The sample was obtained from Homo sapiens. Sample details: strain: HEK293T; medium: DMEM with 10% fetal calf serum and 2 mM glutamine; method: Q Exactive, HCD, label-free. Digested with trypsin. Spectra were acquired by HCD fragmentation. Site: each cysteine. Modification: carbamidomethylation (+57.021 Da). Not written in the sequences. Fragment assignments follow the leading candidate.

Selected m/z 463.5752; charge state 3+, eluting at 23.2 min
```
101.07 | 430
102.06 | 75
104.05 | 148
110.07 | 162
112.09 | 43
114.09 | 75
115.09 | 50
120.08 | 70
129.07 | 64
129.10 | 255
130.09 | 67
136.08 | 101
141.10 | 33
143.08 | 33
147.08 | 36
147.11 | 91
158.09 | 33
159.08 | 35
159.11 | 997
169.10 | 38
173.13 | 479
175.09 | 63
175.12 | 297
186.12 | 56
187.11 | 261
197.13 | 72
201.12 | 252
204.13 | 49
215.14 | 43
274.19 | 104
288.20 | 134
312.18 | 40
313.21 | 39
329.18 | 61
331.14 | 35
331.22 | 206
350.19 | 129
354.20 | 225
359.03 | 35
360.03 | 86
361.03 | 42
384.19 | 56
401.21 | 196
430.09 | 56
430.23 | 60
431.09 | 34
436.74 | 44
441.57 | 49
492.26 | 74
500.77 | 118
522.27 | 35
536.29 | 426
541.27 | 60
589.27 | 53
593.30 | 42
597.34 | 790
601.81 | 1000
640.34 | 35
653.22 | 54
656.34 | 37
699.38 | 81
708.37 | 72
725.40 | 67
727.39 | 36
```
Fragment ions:
- 101.07: immonium Q
- 104.05: immonium M
- 112.09: immonium R-NH3
- 158.09: y1-NH3
- 159.11: a2
- 169.10: b2-H2O
- 175.12: y1
- 187.11: b2
- 313.21: y2-H2O
- 331.14: int(MAQ)
- 331.22: y2
- 436.74: y7^2+
- 492.26: y8-NH3^2+
- 500.77: y8^2+
- 536.29: y9^2+
- 593.30: y10-NH3^2+
- 601.81: y10^2+
- 656.34: y5-NH3
- 727.39: y6-NH3
Putative IDs:
#1 SVMAQQANIDRR (high)
Formula: C55H97N21O19S; Monoisotopic mass: 1387.6990 Da; Precursor mass error: +3.4 ppm; Measured neutral mass: 1387.704 Da; Order not fixed by the main ion series: S1-V2, Q6-D10